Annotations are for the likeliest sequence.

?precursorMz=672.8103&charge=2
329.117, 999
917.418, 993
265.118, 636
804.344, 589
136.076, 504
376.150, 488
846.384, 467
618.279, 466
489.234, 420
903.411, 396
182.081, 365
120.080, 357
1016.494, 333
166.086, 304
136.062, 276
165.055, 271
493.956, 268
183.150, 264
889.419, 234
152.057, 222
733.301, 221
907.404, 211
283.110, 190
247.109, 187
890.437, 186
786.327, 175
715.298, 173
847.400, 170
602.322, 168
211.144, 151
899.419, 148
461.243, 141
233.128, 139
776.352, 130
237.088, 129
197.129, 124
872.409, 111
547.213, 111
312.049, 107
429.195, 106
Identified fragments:
182.081,y1 +Y
329.117,y2 +M(ox)
211.144,b2 +LP
489.234,b4 +YD
602.322,b5 +I
846.384,b7 +ED
917.418,b8 +A
1016.494,b9 +V
265.118,y2-CH4SO
907.404,y8-CH4SO
899.419,b8-H2O
183.150,a2
247.109,int. VM(ox)
376.150,int. PYD
429.195,int. IEDA
618.279,int. PYDIE
733.301,int. PYDIED
136.076,Imm-Y
Best match: LPYDIEDAVM(ox)Y (very strong)
PTMs: oxidation on M10
Precursor error: +7.8 ppm
Matched intensity: 60%
Cleavages seen: 7 of 10
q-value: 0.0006
Source protein: Calmodulin-regulated spectrin-associated protein 2 (CAMSAP2, Q08AD1)
Position in protein: 173-183
Residues the ladder does not order: L1-P2, Y3-D4, E6-D7

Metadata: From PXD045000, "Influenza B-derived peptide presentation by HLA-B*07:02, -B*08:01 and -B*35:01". Species: Homo sapiens. The sample: strain: C1R.B*35:01; material: B-lymphoblastoid cells; genotype: transfected with HLA-B*35:01; treatment: uninfected; extract: HLA class I peptides immunopurified with W6/32 antibody; fraction: pool 1. Take into account that no protease digestion was applied to these peptides. These spectra were measured on Q Exactive.